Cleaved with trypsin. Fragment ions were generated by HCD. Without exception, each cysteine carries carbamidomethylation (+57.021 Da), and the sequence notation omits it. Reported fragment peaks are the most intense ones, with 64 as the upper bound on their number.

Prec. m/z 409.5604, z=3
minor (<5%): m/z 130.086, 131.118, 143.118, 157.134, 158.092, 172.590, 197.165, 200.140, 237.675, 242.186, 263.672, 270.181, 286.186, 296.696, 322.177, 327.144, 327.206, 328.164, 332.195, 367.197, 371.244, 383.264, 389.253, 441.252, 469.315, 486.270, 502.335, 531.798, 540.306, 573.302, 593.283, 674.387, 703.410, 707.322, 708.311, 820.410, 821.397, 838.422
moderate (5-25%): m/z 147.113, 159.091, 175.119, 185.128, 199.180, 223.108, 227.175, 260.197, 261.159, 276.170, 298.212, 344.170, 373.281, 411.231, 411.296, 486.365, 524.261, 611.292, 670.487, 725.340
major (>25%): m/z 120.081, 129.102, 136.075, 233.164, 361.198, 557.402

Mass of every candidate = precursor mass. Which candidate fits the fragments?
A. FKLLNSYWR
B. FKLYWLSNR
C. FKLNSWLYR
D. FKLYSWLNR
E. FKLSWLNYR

Option A: FKLLNSYWR. b and y ions that find a matching peak: 11 for A, 5 for B, 5 for C, 5 for D and 5 for E.

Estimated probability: 0.99
Annotation:
F immonium	120.081
Y immonium	136.075
y1-NH3	158.092
W immonium	159.091
y2-NH3(2+)	172.590
y1	175.119
LL-CO internal	199.180
LL internal	227.175
KL internal	242.186
b2	276.170
y2-NH3	344.170
y2	361.198
b3-H2O	371.244
b3	389.253
KLLN internal	469.315
b4	502.335
y3	524.261
y8-NH3(2+)	531.798
y8(2+)	540.306
y4-H2O	593.283
y4	611.292
b6	703.410
y5-H2O	707.322
y5-NH3	708.311
y5	725.340
y6-H2O	820.410
y6-NH3	821.397
y6	838.422